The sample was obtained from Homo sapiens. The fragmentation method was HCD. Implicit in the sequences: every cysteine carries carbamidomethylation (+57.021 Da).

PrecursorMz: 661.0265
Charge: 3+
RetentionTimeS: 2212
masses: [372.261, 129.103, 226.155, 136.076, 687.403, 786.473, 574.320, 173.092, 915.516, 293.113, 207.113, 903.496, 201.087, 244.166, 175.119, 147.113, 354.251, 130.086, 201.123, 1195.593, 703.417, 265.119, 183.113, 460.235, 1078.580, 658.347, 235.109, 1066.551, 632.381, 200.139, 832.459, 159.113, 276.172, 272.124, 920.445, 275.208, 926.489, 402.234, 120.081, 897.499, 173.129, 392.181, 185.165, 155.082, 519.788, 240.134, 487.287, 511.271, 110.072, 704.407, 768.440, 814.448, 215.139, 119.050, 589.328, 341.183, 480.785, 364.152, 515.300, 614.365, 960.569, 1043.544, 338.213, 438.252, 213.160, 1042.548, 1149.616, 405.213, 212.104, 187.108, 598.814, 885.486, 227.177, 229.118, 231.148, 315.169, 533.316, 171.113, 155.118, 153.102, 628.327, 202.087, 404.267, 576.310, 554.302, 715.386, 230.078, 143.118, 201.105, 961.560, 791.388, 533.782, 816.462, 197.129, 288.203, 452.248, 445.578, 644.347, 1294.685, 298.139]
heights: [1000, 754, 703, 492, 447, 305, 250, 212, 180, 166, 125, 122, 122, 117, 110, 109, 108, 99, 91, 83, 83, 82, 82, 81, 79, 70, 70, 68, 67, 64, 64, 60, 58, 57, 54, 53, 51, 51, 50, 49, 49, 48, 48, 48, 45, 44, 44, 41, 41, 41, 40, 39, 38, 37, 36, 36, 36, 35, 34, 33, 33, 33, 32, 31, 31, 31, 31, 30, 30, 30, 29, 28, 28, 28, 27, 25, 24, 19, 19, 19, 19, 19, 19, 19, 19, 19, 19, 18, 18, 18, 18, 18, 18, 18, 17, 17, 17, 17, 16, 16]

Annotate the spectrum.
147.11,y1 +K
275.21,y2 +K
372.26,y3 +P
487.29,y4 +D
574.32,y5 +S
687.40,y6 +L
786.47,y7 +V
915.52,y8 +E
1078.58,y9 +Y
1149.62,y10 +A
276.17,b2 +KF
404.27,b3 +K
632.38,b5 +EV
703.42,b6 +A
832.46,b7 +E
903.50,b8 +A
452.25,b8++
1066.55,b9 +Y
533.78,b9++
1195.59,b10 +E
129.10,y1-H2O
130.09,y1-NH3
354.25,y3-H2O
897.50,y8-H2O
515.30,b4-H2O
614.37,b5-H2O
814.45,b7-H2O
885.49,b8-H2O
143.12,VA-CO internal
171.11,VA internal
173.09,AE-CO internal
173.13,LS-CO internal
183.11,LS-H2O internal
185.17,VL-CO internal
201.09,AE internal
201.12,LS internal
207.11,AY-CO internal
213.16,VL internal
226.16,PK internal
229.12,EV internal
235.11,AY internal
265.12,YE-CO internal
272.12,AEA internal
293.11,YE internal
341.18,DPK internal
364.15,EAY internal
392.18,YEV internal
405.21,FKE internal
120.08,F immonium
136.08,Y immonium

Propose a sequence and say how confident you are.
KFKEVAEAYEVLSDPKK (99%)

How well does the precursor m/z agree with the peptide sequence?
The computed m/z is 661.0262; the error is therefore +0.4 ppm.

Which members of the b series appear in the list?
b2, b3, b5, b6, b7, b8, b9 and b10.